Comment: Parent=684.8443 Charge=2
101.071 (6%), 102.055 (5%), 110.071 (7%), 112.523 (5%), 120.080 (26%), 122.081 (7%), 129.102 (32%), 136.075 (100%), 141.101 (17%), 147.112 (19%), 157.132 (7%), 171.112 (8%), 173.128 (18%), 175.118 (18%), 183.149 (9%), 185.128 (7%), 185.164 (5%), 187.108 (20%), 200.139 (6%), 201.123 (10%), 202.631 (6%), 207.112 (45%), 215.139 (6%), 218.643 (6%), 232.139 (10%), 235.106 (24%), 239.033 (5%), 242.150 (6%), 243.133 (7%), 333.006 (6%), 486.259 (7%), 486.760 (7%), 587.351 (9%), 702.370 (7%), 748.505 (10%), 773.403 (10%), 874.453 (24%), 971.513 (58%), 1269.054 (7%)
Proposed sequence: AYYPTADLLEGR
P(correct): 99%
Mods: none | Neutral mass: 1367.674 Da | Residues the ladder does not order: A1-Y2, L8-E10
Ions assigned: 102.055: immonium E, 136.075: immonium Y, 175.118: y1, 207.112: a2, 215.139: int. LE-CO, 232.139: y2, 235.106: b2, 243.133: int. LE, 486.259: y9^2, 486.760: y9^2 M+1, 587.351: y5, 702.370: y6, 773.403: y7, 874.453: y8, 971.513: y9

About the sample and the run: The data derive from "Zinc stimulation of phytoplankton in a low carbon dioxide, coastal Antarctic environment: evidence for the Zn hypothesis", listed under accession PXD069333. Shipboard incubation experiments with natural coastal Antarctic phytoplankton communities tested whether zinc, iron and vitamin B12 limit growth. Seawater was amended with iron, zinc, B12, combinations, or the iron chelator desferrioxamine B, and the biomass was analysed by metaproteomics to detect zinc and iron stress proteins. Conditions of this sample: organism: marine phytoplankton community (marine metagenome); material: seawater particulate biomass on GFF filter; setting: coastal Antarctic surface ocean, shipboard incubation; treatment: iron + zinc. Digestion: trypsin. Mass spectrometer used: Orbitrap Fusion.